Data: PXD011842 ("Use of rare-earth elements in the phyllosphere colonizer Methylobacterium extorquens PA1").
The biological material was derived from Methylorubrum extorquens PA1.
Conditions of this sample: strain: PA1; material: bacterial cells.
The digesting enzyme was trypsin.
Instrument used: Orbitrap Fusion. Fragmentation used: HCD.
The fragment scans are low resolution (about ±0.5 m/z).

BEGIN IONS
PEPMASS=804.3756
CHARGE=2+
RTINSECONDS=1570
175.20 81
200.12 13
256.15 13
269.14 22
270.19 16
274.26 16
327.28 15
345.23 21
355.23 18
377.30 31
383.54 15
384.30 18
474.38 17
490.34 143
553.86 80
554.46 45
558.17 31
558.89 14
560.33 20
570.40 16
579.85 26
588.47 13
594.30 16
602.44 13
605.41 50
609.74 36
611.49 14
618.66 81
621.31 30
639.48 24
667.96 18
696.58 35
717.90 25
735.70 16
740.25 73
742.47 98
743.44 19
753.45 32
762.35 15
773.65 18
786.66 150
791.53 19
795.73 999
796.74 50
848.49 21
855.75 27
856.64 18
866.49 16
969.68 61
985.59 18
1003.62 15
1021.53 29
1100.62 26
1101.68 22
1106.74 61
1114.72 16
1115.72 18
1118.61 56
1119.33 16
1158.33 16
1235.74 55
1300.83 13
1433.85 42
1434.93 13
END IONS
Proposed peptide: ESGVEHNLHDISDR, very strong
Mods: none; Monoisotopic mass: 1606.7336 Da; Mass error: +1.9 ppm; Explained intensity: 70%; Backbone bonds with an ion: 11 of 13; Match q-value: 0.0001
Labelled peaks: y1 = 175.20; a4 = 345.23; y3 = 377.30; y4 = 490.34; y9++ = 553.86; y5 = 605.41; y10++ = 618.66; b6-H2O = 621.31; b6 = 639.48; y12++ = 696.58; y13++ = 740.25; y6 = 742.47; y6 isotope = 743.44; b7 = 753.45; parent-H2O++ = 795.73; b8-H2O = 848.49; b8 = 866.49; y8 = 969.68; b9 = 1003.62; b10-H2O = 1100.62; y9 = 1106.74; b10 = 1118.61; y10 = 1235.74; b13 = 1433.85; b13 isotope = 1434.93